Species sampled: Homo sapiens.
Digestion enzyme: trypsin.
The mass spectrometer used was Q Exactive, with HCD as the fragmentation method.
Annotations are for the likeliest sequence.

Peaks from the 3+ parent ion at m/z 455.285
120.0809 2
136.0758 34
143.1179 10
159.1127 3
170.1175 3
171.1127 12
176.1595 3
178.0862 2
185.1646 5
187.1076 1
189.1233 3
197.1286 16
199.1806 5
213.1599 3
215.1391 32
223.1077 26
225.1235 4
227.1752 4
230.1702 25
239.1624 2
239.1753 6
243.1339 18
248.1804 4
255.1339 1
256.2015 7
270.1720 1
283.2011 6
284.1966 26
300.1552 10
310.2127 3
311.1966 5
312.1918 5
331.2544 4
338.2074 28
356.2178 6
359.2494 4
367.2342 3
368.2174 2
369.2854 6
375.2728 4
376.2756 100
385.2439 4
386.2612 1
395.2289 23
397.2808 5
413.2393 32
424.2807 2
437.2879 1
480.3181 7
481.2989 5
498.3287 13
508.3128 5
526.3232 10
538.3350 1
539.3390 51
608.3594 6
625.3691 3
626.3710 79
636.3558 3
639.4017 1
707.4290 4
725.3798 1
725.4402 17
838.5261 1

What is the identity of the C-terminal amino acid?
It is lysine (K).

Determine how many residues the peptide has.
Number of residues: 10.

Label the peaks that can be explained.
376.2756: y_1 +K[+229.1629]; 539.3390: y_2 +Y; 270.1720: y_2^2; 626.3710: y_3 +S; 725.4402: y_4 +V; 838.5261: y_5 +I; 243.1339: b_2 +EI; 356.2178: b_3 +L; 413.2393: b_4 +G; 526.3232: b_5 +I; 639.4017: b_6 +I; 359.2494: y_1-NH3; 608.3594: y_3-H2O; 707.4290: y_4-H2O; 225.1235: b_2-H2O; 338.2074: b_3-H2O; 395.2289: b_4-H2O; 508.3128: b_5-H2O; 215.1391: a_2; 385.2439: a_4; 498.3287: a_5; 143.1179: int LG-CO; 159.1127: int VS-CO; 171.1127: int LG; 185.1646: int IV-CO; 187.1076: int VS; 199.1806: int IL-CO; 213.1599: int IV; 227.1752: int IL; 284.1966: int ILG; 397.2808: int ILGI; 136.0758: Y immonium; 230.1702: intact tag

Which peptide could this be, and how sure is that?
- EILGIIVSYK[+229.1629], probability 0.95